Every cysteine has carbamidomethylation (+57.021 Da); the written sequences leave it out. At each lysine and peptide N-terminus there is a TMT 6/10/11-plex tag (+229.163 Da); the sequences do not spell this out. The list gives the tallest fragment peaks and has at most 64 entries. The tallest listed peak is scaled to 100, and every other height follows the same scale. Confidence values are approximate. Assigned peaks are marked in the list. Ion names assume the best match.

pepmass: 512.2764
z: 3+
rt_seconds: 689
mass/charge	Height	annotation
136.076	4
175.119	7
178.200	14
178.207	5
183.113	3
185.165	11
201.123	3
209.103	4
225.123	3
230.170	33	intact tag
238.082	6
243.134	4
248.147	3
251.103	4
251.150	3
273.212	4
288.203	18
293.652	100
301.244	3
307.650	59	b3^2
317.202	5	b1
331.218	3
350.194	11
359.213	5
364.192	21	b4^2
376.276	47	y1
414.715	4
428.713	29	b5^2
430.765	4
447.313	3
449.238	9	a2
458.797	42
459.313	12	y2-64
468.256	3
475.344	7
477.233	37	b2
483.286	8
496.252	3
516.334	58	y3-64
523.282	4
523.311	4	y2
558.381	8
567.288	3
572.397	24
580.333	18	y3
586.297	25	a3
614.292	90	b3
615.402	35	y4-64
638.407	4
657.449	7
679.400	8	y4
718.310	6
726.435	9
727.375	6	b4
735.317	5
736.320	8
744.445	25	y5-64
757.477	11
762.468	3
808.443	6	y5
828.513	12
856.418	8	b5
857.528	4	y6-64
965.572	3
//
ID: SCHLEVGM(ox)K (0.99)
Theoretical neutral mass: 1533.8049 Da; Precursor mass error: +1.6 ppm; Share of listed intensity explained: 58%; Bond coverage: 8 of 8; Protein: Large ribosomal subunit protein bL9m (Mrpl9, Q99N94); Organism: Mus musculus; Precursor neutral mass: 1533.807 Da; Order not fixed by the main ion series: none

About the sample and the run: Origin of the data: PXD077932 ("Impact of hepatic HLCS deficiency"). The analysed material came from Mus musculus. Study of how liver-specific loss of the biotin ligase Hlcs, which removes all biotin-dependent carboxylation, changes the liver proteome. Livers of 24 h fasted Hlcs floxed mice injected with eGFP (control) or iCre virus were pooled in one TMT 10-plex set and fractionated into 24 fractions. Recorded for this sample: run type: fraction series; material: liver; genotype: Hlcs floxed; time: 24 h fasted; tmt mix: eGFP-injected control and iCre-injected Hlcs liver knockout; fraction: 1. The sample was digested using trypsin. Instrument = Orbitrap Fusion Lumos; fragmentation = HCD.